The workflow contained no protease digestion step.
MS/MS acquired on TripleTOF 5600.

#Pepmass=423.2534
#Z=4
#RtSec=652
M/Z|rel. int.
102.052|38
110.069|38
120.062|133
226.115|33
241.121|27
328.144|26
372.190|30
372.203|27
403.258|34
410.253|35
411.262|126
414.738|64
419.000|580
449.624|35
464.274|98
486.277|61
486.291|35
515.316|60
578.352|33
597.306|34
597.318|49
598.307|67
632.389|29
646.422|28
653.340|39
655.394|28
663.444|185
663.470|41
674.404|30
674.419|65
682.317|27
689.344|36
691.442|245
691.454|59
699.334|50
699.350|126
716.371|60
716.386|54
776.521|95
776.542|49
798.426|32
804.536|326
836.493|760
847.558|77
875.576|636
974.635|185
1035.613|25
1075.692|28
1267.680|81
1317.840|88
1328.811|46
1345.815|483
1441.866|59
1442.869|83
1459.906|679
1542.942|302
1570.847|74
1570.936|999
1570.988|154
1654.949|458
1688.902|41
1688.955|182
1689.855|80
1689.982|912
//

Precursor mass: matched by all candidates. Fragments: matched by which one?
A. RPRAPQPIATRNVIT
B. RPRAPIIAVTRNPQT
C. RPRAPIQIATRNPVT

Answer: B (RPRAPIIAVTRNPQT). How many b and y ions match? 4 for A, 13 for B and 5 for C.

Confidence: 99%
Labelled peaks: 120.062 -> y1+ | 716.371 -> y6+ | 410.253 -> b3+ | 578.352 -> b5+ | 691.442 -> b6+ | 804.536 -> b7+ | 875.576 -> b8+ | 974.635 -> b9+ | 1075.692 -> b10+ | 411.262 -> b11+++ | 1345.815 -> b12+ | 1442.869 -> b13+ | 1570.936 -> b14+ | 102.052 -> y1-H2O+ | 328.144 -> y3-NH3+ | 597.306 -> y5-H2O+ | 598.307 -> y5-NH3+ | 699.350 -> y6-NH3+ | 798.426 -> y7-NH3+ | 464.274 -> b4-NH3+ | 674.404 -> b6-NH3+ | 1328.811 -> b12-NH3+ | 663.444 -> a6+ | 776.521 -> a7+ | 847.558 -> a8+ | 1317.840 -> a12+ | 1542.942 -> a14+ | 419.000 -> precursor-NH3++++ | 1689.982 -> precursor+ | 226.115 -> internal PQ | 372.203 -> internal TRN